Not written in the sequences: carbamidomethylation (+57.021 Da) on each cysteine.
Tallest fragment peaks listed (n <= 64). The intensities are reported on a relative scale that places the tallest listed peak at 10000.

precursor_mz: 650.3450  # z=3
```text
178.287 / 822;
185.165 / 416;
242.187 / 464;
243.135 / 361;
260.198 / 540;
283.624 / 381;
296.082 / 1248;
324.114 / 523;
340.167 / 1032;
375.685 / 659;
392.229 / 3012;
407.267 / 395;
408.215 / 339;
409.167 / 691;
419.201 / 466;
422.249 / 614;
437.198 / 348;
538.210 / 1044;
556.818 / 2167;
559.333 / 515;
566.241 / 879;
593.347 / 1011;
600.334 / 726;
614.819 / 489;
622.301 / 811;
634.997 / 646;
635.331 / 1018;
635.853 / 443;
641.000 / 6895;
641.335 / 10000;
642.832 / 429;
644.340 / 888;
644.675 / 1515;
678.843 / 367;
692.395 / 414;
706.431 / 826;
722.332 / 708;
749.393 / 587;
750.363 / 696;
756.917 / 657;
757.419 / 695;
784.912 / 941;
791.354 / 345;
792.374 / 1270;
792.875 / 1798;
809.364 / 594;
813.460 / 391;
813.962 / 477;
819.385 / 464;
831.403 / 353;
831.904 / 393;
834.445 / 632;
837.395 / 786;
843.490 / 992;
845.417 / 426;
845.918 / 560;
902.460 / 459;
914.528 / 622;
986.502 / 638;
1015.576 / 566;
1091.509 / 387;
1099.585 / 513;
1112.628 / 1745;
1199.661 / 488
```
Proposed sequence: no reliable match
Measured neutral mass: 1948.013 Da

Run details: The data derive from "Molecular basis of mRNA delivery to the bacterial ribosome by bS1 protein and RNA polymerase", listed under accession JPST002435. Species sampled: Escherichia coli. The peptides come from proteins digested with trypsin. Acquired on Orbitrap Fusion Lumos with HCD.